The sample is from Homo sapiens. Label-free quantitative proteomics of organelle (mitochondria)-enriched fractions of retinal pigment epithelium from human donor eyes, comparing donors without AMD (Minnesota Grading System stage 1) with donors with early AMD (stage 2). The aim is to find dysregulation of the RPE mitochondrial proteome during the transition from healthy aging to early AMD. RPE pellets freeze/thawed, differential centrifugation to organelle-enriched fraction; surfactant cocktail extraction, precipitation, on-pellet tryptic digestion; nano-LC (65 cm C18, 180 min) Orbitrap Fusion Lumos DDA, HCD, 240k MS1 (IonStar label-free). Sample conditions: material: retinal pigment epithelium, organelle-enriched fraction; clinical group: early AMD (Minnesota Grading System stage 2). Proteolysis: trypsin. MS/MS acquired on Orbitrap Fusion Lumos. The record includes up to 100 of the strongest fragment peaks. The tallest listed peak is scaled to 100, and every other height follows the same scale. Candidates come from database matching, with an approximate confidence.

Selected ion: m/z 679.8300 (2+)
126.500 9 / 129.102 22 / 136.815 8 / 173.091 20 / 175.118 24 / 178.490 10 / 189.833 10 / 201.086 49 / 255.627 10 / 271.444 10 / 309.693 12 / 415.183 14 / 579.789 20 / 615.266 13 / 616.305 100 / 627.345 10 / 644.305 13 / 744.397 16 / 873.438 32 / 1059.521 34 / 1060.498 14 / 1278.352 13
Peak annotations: 175.118 = y1+ +R | 616.305 = y6+ | 744.397 = y7+ +K | 873.438 = y8+ +E | 579.789 = y11++ +VDA | 644.305 = y12++ +E | 201.086 = b2+ +AE | 415.183 = b4+ +VD | 615.266 = b6+ +AE | 173.091 = a2+
Candidate sequences:
1. AEVDAEKPGATDR: 99%
PTMs: none
Chemical formula: C55H91N17O23
Mass error: -1.4 ppm
Explained intensity: 65%
Source protein: Rho guanine nucleotide exchange factor 1 (ARHGEF1, Q92888)
Residues: 289-301
Protein's organism: Homo sapiens
Observed mass: 1357.645 Da